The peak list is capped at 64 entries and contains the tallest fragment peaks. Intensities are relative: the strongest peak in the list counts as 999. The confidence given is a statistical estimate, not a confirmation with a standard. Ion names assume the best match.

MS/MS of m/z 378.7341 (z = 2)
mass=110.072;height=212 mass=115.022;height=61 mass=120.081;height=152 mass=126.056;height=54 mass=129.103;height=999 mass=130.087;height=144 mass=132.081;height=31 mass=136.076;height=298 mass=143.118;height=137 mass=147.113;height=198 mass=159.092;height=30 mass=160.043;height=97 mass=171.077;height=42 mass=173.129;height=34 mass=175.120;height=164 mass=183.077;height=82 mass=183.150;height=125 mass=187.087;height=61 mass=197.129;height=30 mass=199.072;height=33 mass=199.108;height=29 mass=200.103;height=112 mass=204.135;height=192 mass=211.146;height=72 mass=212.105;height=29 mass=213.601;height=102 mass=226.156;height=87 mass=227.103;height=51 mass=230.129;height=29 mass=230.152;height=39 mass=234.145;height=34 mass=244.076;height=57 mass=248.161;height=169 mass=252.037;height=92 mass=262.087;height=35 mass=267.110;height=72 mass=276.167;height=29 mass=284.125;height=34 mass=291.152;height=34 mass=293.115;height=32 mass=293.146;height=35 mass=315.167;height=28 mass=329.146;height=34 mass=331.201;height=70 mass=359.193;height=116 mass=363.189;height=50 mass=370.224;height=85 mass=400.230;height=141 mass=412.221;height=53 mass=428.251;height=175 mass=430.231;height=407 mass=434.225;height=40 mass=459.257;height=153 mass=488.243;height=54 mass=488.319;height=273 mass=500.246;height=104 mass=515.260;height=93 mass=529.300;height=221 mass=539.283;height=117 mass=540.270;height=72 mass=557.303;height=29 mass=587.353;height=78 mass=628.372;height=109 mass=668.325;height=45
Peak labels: {"y1-H2O": 129.103, "y1-NH3": 130.087, "y1": 147.113, "y2": 204.135, "b2-NH3": 211.146, "internal PEG": 284.125, "y3-H2O": 315.167, "precursor-NH3^2": 370.224, "y4-H2O": 412.221, "y4": 430.231, "y5": 529.300, "y6": 628.372}
Possible sequences:
- KVVPEGK	99%
Chemical formula: C34H61N9O10
Share of listed intensity explained: 37%
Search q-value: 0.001
Precursor neutral mass: 755.454 Da

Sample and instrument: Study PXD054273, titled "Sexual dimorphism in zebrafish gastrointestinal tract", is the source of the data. Taxonomy: Danio rerio. Proteins were subjected to digestion with trypsin. Run on Q Exactive HF, fragmented with HCD.